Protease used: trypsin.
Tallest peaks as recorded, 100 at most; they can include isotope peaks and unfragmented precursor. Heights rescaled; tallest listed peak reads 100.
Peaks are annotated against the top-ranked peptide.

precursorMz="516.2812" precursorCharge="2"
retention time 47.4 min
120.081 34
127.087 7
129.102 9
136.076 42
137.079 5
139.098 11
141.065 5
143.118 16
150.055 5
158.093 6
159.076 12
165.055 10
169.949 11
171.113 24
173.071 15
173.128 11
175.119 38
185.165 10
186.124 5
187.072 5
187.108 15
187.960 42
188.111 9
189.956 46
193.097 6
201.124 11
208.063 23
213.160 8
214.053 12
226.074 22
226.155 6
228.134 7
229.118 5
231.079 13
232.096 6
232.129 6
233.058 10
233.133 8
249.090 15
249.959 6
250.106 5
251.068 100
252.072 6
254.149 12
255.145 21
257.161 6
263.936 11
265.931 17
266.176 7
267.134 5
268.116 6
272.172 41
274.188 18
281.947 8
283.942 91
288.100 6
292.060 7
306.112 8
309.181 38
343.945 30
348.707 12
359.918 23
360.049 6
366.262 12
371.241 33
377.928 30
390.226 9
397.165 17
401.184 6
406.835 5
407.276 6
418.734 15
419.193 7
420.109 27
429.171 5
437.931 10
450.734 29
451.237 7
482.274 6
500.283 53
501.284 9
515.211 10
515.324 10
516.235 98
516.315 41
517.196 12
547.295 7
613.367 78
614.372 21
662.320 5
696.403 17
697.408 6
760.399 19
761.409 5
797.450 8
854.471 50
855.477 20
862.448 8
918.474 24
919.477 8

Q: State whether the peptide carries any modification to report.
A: Yes, report oxidation on M4.

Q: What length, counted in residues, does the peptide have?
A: The peptide is 9 residues long.

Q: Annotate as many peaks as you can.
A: 613.367 (y5), 500.283 (y4), 854.471 (y8-CH4SO), 272.172 (y2), 175.119 (y1), 371.241 (y3), 450.734 (y8-H2O^2+), 171.113 (b2), 918.474 (y8), 255.145 (y2-NH3), 614.372 (y5 M+1), 855.477 (y8-CH4SO M+1), 696.403 (y6-CH4SO), 143.118 (a2), 254.149 (b3-H2O), 501.284 (y4 M+1), 306.112 (internal-GTM[+15.9949]), 919.477 (y8 M+1), 797.450 (y7-CH4SO), 451.237 (y8-H2O^2+ M+1), 419.193 (b4), 288.100 (internal-GTM[+15.9949]-H2O), 482.274 (y4-H2O), 158.093 (y1-NH3), 401.184 (b4-H2O), 697.408 (y6-CH4SO M+1)

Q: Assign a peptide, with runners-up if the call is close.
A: IGTM[+15.9949]IEVPR
Confidence: confident, 99%